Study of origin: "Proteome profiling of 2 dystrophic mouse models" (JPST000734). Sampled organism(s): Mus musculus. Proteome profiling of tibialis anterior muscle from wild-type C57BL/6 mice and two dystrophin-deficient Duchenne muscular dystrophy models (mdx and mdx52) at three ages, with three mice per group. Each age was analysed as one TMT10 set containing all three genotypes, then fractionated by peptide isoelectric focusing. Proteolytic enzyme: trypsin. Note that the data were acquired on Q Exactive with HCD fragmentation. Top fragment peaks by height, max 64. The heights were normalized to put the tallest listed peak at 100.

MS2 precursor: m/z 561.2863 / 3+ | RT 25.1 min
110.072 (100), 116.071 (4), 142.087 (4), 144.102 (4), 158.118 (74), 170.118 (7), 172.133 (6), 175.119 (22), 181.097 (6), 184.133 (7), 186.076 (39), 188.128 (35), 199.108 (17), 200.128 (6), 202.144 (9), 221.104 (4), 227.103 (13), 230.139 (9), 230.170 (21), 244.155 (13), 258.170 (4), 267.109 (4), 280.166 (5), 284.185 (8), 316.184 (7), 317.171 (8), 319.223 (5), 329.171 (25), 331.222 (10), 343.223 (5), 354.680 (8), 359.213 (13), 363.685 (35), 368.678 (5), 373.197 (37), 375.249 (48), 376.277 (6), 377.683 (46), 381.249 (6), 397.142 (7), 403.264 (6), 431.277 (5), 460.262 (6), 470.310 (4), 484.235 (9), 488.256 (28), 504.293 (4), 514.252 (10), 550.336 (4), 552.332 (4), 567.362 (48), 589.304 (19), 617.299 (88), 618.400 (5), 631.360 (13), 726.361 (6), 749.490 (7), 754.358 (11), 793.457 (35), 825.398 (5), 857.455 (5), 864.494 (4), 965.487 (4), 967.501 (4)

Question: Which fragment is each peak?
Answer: imm H at 110.072 | b3+ at 617.299 | y5-CH4SO+ at 567.362 | b4++ at 377.683 | y7-CH4SO+ at 793.457 | b2+ at 488.256 | y1+ at 175.119 | tag ion at 230.170 | a3+ at 589.304 | y5+ at 631.360 | b1+ at 359.213 | b4+ at 754.358 | a1+ at 331.222 | y5-CH4SO++ at 284.185 | y5++ at 316.184 | a4+ at 726.361 | a2+ at 460.262 | b4-H2O++ at 368.678 | y7+ at 857.455 | b5+ at 825.398 | y8-CH4SO+ at 864.494 | y4-CH4SO+ at 470.310

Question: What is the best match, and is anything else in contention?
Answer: [TMT6plex]-EEEHAPEPM[Oxidation]VLR
Posterior probability: 0.99
Runners-up: n/a

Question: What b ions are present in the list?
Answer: b1, b2, b3, b4 and b5.

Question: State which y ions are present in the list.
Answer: y1, y5 and y7.

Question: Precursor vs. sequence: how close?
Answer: Since the calculated m/z is 561.2854, the error works out to +1.6 ppm.

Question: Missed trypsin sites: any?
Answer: Missed sites: 0.